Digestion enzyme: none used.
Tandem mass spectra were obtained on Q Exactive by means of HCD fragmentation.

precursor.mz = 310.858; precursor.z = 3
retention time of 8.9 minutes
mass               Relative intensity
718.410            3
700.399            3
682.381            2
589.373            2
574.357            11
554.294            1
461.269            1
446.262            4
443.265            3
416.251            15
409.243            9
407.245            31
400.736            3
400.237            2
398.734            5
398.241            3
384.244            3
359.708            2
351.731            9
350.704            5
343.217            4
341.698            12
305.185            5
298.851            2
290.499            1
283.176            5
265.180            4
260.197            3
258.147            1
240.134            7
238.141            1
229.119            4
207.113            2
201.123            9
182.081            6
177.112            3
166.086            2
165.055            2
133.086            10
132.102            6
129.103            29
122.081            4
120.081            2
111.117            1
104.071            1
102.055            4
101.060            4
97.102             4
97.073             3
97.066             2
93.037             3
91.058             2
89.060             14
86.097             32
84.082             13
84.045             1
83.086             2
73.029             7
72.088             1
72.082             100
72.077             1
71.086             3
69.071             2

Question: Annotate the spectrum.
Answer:
132.102,y1
260.197,y2
446.262,y4
574.357,y5
351.731,y6²⁺
416.251,y7²⁺
229.119,b2
400.237,b7²⁺
343.217,y6-NH3²⁺
407.245,y7-H2O²⁺
201.123,a2
305.185,p-NH3³⁺
240.134,EK-H2O internal
258.147,EK internal
443.265,EKKG internal
72.082,imm. V
84.045,imm. E-H2O
84.082,imm. K-NH3
86.097,imm. L/I
102.055,imm. E

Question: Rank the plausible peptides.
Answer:
  VEKKGEKL | 0.85
  LDKKVQSL | 0.10
Different peptides fit this precursor.

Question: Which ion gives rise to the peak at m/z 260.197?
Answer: m/z 260.197 = y2; the last 2 residues (KL), charge 1+.

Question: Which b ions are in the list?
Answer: b2 and b7.

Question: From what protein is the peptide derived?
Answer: Ataxin-10 (ATXN10, Q9UBB4), residues 457 to 464.